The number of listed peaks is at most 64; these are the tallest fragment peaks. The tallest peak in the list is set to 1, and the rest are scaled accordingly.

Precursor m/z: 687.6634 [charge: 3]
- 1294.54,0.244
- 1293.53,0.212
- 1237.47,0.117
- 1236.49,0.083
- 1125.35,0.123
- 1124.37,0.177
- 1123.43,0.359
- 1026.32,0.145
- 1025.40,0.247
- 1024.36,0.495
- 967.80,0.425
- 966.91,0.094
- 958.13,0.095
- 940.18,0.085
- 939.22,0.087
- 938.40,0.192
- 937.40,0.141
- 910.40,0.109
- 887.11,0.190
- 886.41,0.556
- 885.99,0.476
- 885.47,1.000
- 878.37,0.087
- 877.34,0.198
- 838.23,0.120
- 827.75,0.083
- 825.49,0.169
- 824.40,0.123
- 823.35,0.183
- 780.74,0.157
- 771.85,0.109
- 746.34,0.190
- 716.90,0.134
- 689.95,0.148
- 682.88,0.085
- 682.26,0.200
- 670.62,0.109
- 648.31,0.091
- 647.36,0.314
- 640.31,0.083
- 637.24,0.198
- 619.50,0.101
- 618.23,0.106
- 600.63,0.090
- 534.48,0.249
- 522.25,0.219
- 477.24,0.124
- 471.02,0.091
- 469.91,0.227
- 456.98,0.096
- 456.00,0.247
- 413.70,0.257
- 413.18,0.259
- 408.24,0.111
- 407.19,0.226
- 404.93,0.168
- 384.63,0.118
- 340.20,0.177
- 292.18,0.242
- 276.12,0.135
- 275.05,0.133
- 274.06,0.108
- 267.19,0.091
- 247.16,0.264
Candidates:
* KYPIEHGIVSNWDDMEK (prob. 0.99)
PTMs: none
Chemical formula: C92H137N23O29S
Calculated mass: 2059.9673 Da
Mass error: +0.5 ppm
Share of listed intensity explained: 45%
Neutral mass: 2059.968 Da
Cleavage: one end was not made by the enzyme
Stretches of unproven order: P3-H6, E16-K17
Matched peaks:
885.47  y15²⁺
1024.36  y8
1123.43  y9
647.36  y11²⁺
413.18  b7²⁺
1025.40  y8+i
292.18  b2
469.91  b8²⁺
407.19  y3
522.25  y4
1293.53  y11
637.24  y5
938.40  b8
823.35  y6
1124.37  y9+i
825.49  b7
937.40  y7
276.12  y2
824.40  y6+i
958.13  b16²⁺ or y16-H2O²⁺
966.91  y16²⁺
939.22  b8+i
1236.49  y10

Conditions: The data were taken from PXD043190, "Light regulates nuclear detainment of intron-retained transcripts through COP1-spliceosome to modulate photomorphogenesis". The sample comes from Arabidopsis thaliana. Sample details: genotype: DCS6 overexpression (YFP tag); treatment: immunoprecipitation bait DCS6 (YFP tag). Proteolysis was carried out with trypsin. Measured on Orbitrap Fusion (HCD). Fragment masses are of low resolution, good to about 0.5 m/z.